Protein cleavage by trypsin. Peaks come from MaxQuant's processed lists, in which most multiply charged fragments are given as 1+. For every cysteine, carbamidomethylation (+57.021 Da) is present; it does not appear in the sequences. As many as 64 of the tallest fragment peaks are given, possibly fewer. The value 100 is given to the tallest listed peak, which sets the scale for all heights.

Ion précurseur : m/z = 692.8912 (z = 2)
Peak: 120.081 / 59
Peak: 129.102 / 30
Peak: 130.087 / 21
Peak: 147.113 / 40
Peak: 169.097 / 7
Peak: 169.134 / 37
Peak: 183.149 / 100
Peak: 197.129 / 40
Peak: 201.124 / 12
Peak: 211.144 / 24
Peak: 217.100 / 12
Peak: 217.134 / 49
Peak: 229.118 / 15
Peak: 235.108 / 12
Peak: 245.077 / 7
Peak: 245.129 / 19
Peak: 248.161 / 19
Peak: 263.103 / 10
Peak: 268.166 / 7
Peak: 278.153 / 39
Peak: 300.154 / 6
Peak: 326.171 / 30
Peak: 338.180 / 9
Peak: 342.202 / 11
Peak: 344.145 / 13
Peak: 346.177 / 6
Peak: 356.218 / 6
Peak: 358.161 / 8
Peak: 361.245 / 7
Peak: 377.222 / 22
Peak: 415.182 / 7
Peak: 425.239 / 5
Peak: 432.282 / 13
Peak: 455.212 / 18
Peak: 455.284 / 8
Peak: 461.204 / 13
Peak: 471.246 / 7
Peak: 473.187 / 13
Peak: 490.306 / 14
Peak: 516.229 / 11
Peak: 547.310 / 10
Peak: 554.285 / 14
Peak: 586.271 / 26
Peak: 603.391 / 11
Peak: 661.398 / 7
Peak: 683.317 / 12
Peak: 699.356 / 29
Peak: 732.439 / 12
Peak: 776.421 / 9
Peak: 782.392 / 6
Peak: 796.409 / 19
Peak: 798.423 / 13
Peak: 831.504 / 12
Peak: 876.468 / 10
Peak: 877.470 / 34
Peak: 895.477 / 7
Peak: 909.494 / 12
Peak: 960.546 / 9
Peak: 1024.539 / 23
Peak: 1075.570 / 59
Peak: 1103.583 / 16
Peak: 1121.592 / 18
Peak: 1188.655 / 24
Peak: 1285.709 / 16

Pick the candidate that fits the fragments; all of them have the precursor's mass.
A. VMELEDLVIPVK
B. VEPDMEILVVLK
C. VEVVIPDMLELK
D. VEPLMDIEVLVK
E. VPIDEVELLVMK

E fits best.

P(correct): 0.99
Peak annotations: {"129.102": "y1-H2O", "130.087": "y1-NH3", "147.113": "y1", "169.134": "a2", "197.129": "b2", "278.153": "y2", "326.171": "internal PID", "342.202": "internal VEL", "344.145": "internal DEV", "356.218": "internal ELL", "358.161": "internal IDE", "377.222": "y3", "425.239": "b4", "455.212": "internal PIDE", "455.284": "internal VELL", "471.246": "internal EVEL", "473.187": "internal DEVE", "490.306": "y4", "554.285": "b5", "603.391": "y5", "732.439": "y6", "782.392": "b7", "831.504": "y7", "877.470": "b8-H2O", "895.477": "b8", "960.546": "y8", "1075.570": "y9", "1188.655": "y10", "1285.709": "y11"}